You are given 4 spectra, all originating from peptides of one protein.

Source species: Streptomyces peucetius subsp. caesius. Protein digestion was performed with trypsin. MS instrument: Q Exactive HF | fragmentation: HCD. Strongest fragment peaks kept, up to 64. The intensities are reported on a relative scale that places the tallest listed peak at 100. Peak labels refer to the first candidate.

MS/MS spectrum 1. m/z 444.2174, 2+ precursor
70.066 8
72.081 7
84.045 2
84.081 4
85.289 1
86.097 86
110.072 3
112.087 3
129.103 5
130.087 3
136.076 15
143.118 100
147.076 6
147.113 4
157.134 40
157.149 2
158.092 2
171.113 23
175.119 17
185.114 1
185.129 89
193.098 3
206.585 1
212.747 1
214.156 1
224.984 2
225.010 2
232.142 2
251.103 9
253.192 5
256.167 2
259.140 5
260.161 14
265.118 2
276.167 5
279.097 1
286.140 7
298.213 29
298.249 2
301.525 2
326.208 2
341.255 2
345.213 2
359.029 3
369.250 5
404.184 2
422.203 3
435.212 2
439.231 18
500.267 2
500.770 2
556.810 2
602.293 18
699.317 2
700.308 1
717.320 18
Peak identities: 175.119: y1 +R; 276.167: y2 +T; 439.231: y3 +Y; 602.293: y4 +Y; 717.320: y5 +D; 171.113: b2 +GL; 286.140: b3 +D; 158.092: y1-NH3; 259.140: y2-NH3; 422.203: y3-NH3; 699.317: y5-H2O; 143.118: a2; 435.212: parent-H2O²⁺; 251.103: DY-CO internal; 265.118: YT internal; 279.097: DY internal; 86.097: imm. L/I; 112.087: imm. R-NH3; 136.076: imm. Y
Candidate: GLDYYTR
Estimated confidence: secure, 99%

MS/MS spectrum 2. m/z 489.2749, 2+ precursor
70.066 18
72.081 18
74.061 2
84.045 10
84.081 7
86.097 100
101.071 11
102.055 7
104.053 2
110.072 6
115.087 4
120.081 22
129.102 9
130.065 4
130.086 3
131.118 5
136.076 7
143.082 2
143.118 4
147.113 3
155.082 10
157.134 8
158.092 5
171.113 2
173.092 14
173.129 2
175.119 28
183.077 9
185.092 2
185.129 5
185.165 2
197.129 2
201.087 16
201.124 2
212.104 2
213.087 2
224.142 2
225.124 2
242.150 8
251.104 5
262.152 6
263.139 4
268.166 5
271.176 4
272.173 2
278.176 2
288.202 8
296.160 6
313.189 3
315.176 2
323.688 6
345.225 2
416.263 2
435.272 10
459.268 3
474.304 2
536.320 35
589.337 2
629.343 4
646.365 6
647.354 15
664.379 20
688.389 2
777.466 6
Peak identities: 175.119: y1 +R; 288.202: y2 +L; 435.272: y3 +F; 536.320: y4 +T; 664.379: y5 +Q; 777.466: y6 +L; 201.087: b2 +EA; 158.092: y1-NH3; 271.176: y2-NH3; 646.365: y5-H2O; 647.354: y5-NH3; 323.688: y5-H2O²⁺; 183.077: b2-H2O; 296.160: b3-H2O; 102.055: a1; 173.092: a2; 157.134: AL-CO internal; 185.129: AL internal; 242.150: LQ internal; 313.189: ALQ internal; 74.061: imm. T; 84.045: imm. E-H2O; 86.097: imm. L/I; 101.071: imm. Q; 120.081: imm. F
Candidate: EALQTFLR
Estimated confidence: secure, 99%

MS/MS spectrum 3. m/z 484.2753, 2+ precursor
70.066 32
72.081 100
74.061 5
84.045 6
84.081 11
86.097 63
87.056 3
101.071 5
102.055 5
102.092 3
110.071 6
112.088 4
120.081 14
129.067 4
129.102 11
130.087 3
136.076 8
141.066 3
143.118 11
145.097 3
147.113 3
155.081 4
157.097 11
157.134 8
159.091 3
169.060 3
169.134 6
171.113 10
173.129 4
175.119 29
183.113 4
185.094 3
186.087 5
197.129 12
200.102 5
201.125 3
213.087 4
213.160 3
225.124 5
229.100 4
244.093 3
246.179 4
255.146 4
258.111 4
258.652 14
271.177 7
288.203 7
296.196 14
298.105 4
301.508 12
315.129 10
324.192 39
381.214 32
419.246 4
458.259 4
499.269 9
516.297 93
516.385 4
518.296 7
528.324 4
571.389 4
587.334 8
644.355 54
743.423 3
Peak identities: 175.119: y1 +R; 288.203: y2 +L; 419.246: y3 +M; 516.297: y4 +P; 258.652: y4²⁺; 587.334: y5 +A; 644.355: y6 +G; 743.423: y7 +V; 225.124: b2 +(-17.03)-QL; 324.192: b3 +V; 381.214: b4 +G; 271.177: y2-NH3; 499.269: y4-NH3; 84.045: a1; 197.129: a2; 296.196: a3; 129.067: GA internal; 129.102: VG-CO internal; 157.097: VG internal; 213.160: LV internal; 229.100: PM internal; 70.066: imm. P; 72.081: imm. V; 86.097: imm. L/I; 101.071: imm. Q; 112.088: imm. R-NH3
Candidate: (-17.03)-QLVGAPMLR
Estimated confidence: secure, 99%

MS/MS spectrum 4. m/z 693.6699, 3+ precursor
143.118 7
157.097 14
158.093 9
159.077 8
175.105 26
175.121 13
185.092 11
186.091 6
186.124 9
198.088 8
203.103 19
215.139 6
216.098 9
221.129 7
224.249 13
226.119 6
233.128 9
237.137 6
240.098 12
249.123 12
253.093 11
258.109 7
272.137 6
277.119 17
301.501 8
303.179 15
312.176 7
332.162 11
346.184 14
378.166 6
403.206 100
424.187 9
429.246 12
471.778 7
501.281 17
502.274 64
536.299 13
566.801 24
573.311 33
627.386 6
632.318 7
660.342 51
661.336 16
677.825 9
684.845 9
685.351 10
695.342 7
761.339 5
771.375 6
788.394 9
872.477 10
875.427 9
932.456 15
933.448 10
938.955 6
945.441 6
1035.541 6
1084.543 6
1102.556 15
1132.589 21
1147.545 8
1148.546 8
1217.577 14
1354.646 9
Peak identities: 175.121: y1 +R; 346.184: y4 +GGG; 403.206: y5 +G; 502.274: y6 +V; 573.311: y7 +A; 660.342: y8 +S; 788.394: y9 +Q; 875.427: y10 +S; 932.456: y11 +G; 1102.556: y13 +GL; 1217.577: y14 +D; 1354.646: y15 +H; 677.825: y15²⁺; 938.955: y19²⁺; 203.103: b2 +TT; 1147.545: b10; 158.093: y1-NH3; 272.137: y3-NH3; 771.375: y9-NH3; 1084.543: y13-H2O; 185.092: b2-H2O; 332.162: b3-H2O; 175.105: a2; 157.097: VG internal; 159.077: SA internal; 198.088: SQ-H2O internal; 216.098: SQ internal; 221.129: TF-CO internal; 237.137: VH internal; 249.123: TF internal; 253.093: HD internal; 277.119: FE internal; 378.166: TFE internal; 424.187: FEF internal; 1148.546: b10 M+1
Candidate: TTFEFVHDGLGSQSAVGGGGR
Estimated confidence: secure, 99%

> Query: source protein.
Histidine--tRNA ligase (hisS, A0ABY6I290).

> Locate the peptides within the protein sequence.
EALQTFLR (179-186), QLVGAPMLR (216-224), GLDYYTR (258-264), TTFEFVHDGLGSQSAVGGGGR (265-285).

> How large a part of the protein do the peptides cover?
11% coverage, from 45 of 420 residues.